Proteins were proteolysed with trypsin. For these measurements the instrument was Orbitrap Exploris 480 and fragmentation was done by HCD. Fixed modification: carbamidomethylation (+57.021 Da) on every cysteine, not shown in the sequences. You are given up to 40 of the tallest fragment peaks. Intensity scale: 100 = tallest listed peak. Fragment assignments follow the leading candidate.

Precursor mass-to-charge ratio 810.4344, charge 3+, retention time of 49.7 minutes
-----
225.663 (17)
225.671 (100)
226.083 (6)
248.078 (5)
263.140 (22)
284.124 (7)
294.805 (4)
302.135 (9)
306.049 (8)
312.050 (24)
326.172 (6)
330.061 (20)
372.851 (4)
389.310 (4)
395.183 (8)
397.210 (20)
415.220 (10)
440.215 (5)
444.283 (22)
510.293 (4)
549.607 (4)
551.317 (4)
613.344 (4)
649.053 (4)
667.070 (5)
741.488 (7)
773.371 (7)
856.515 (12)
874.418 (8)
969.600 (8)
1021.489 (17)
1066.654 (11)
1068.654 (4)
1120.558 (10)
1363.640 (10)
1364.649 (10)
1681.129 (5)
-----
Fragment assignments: 444.283 y4, 397.210 internal PLDA, 1021.489 b8, 856.515 y8, 1066.654 y10, 1364.649 b11 isotope, 1120.558 b9, 1363.640 b11, 874.418 b7, 969.600 y9, 773.371 b6, 741.488 y7, 326.172 internal PLD, 440.215 internal VENP, 510.293 internal PLDAL, 613.344 b5
Likeliest peptide: RINTQCTFVENPLDALIPSLK
Reliability: 0.99
Modified residues: only the fixed ones | Theoretical neutral mass: 2428.2784 Da | Mass error: +1.2 ppm | Intensity explained: 37% | Neutral mass: 2428.281 Da | Order not fixed by the main ion series: R1-Q5, E10-N11, A15-I17, P18-K21